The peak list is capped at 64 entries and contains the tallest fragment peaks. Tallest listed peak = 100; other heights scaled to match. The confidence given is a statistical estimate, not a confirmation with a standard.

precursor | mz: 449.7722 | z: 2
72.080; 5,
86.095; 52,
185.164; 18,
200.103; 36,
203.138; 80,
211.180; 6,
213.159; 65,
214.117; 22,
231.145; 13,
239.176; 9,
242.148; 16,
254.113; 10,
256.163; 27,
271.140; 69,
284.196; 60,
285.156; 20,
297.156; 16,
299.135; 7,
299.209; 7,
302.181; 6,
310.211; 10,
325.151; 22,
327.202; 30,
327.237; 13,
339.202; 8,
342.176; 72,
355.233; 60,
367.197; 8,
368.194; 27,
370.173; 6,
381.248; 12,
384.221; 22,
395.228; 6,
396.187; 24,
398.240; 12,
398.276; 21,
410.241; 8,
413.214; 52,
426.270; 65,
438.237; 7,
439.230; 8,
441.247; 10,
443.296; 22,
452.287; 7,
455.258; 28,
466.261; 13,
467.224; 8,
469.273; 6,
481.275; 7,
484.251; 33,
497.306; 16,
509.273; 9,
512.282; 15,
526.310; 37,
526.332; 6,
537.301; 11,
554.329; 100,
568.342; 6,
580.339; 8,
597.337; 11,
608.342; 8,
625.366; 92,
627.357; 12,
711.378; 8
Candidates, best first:
* LVAAAQAALA, 0.99
Modifications: none | Elemental formula: C40H71N11O12 | Backbone bonds with an ion: 7 of 9 | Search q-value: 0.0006 | From protein: Albumin (ALB, P49064) | Species: Felis catus | Measured neutral mass: 897.530 Da
Fragment annotation: 72.08 is imm(V) | 86.10 is imm(L/I) | 185.16 is a2+ | 200.10 is int(AQ) | 203.14 is y2+ | 213.16 is b2+ | 214.12 is int(AAA) | 242.15 is int(VAA) | 256.16 is y3-H2O+ | 271.14 is int(AAQ) | 284.20 is b3+ | 327.20 is y4-H2O+ | 327.24 is a4+ | 342.18 is int(AAAQ) | 355.23 is b4+ | 384.22 is int(QAAL) | 398.28 is a5+ | 426.27 is b5+ | 526.33 is a6+ | 537.30 is b6-NH3+ | 554.33 is b6+ | 608.34 is b7-NH3+ | 625.37 is b7+

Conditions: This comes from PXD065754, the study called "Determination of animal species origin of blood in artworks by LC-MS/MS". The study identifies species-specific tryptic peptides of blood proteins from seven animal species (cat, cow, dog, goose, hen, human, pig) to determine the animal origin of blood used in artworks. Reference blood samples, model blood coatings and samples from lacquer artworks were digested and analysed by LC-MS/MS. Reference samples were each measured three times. Sample conditions: extract: tryptic peptide digest. The peptides result from digestion with trypsin. MS instrument: timsTOF HT.